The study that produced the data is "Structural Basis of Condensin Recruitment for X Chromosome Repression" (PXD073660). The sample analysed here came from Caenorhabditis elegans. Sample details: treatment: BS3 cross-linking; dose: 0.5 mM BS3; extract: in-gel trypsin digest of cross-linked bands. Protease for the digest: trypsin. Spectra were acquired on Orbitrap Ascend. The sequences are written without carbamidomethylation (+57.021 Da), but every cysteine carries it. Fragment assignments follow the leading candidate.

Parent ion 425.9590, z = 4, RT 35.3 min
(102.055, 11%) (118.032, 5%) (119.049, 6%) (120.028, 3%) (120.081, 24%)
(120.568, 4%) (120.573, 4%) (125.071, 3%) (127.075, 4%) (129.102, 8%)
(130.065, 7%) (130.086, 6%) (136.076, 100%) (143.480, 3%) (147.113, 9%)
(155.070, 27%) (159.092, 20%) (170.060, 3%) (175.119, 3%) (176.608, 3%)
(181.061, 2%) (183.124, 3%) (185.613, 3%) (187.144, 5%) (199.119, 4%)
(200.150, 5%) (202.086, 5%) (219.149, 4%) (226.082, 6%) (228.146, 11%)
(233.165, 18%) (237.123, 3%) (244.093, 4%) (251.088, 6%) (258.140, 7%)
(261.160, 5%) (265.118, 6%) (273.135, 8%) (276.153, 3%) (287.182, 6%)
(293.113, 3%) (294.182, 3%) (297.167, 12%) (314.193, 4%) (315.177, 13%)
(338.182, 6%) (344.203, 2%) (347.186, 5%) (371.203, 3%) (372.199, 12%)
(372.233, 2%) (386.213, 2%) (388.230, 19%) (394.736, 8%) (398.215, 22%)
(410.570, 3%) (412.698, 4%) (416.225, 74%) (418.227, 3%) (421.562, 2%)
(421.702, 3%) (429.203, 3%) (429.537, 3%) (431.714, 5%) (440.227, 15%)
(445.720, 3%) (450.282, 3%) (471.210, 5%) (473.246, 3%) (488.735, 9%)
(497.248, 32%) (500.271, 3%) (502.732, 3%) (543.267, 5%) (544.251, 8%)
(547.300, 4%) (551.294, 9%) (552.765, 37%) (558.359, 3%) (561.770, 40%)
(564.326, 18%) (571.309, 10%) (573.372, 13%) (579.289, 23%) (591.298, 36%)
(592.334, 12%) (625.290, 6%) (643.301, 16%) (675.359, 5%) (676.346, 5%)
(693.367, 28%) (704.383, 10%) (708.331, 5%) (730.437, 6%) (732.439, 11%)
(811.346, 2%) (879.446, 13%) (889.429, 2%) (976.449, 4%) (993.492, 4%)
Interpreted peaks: 147.113 is y1 +K; 294.182 is y2 +F; 450.282 is y3 +R; 564.326 is y4 +N; 693.367 is y5 +E; 347.186 is y5++; 879.446 is y6 +W; 440.227 is y6++; 993.492 is y7 +N; 497.248 is y7++; 561.770 is y8++ +E; 643.301 is y9++ +Y; 429.203 is y9+++; 228.146 is b2 +RA; 315.177 is b3 +S; 416.225 is b4 +T; 579.289 is b5 +Y; 708.331 is b6 +E; 129.102 is y1-H2O; 130.086 is y1-NH3; 547.300 is y4-NH3; 675.359 is y5-H2O; 676.346 is y5-NH3; 338.182 is y5-H2O++; 431.714 is y6-NH3++; 488.735 is y7-NH3++; 552.765 is y8-H2O++; 297.167 is b3-H2O; 398.215 is b4-H2O; 200.150 is a2; 287.182 is a3; 388.230 is a4; 551.294 is a5; 421.702 is parent-NH3++++; 226.082 is internal EN-H2O; 237.123 is internal TY-CO; 244.093 is internal EN; 265.118 is internal TY; 293.113 is internal YE; 102.055 is immonium E; 120.081 is immonium F; 136.076 is immonium Y; 159.092 is immonium W; 429.537 is y9+++ 13C
Potential peptides:
* RASTYENWENRFK, 99%
Molecular formula: C75H109N23O23
Intensity explained: 66%
Bonds covered: 11 of 12
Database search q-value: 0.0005
From protein: Condensin complex subunit 1 (dpy-28, Q9U2M1)
Neutral mass: 1699.807 Da
Residues the ladder does not order: R1-A2